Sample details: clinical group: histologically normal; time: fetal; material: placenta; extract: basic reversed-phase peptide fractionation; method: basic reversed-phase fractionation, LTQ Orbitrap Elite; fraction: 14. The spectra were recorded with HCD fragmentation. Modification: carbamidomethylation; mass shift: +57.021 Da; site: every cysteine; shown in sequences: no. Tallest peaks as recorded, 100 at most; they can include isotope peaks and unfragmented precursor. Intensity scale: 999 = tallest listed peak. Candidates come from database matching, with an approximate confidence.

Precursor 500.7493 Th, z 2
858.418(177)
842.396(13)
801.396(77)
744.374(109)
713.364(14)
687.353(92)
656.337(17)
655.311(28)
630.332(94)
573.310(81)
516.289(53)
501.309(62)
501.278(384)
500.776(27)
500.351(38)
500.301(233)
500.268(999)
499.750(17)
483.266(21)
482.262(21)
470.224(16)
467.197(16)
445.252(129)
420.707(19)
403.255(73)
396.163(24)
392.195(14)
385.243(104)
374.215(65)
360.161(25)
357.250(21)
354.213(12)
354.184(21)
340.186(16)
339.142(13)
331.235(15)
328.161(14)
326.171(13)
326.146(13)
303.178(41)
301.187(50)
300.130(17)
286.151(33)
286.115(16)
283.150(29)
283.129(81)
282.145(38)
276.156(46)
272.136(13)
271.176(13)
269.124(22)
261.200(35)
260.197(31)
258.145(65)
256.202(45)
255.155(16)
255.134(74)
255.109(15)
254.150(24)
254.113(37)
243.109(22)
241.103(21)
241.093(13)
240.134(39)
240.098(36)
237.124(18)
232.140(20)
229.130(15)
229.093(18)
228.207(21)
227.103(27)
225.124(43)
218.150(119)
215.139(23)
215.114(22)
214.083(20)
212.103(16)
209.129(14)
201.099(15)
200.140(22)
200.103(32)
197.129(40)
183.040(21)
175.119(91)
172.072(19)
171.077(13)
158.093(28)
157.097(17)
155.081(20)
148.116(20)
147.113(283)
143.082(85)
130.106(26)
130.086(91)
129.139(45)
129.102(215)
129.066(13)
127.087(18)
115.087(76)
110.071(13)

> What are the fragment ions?
115.087 -> a2+, 143.082 -> b2+, 158.093 -> y1-NH3+, 172.072 -> internal GGG, 175.119 -> y1+, 200.103 -> b3+, 215.114 -> y2-NH3+, 229.093 -> internal GGGG, 232.140 -> y2+, 243.109 -> internal AGGG, 286.151 -> y3-NH3+, 303.178 -> y3+, 374.215 -> y4+, 445.252 -> y5+, 467.197 -> b8-H2O+, 516.289 -> y6+, 573.310 -> y7+, 630.332 -> y8+, 687.353 -> y9+, 744.374 -> y10+, 801.396 -> y11+, 858.418 -> y12+

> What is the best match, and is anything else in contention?
  AAGGGGGGAAAAGR	0.99

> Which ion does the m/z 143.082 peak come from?
The ion at m/z 143.082 is b2+, corresponding to the first 2 residues (AA), charge 1+.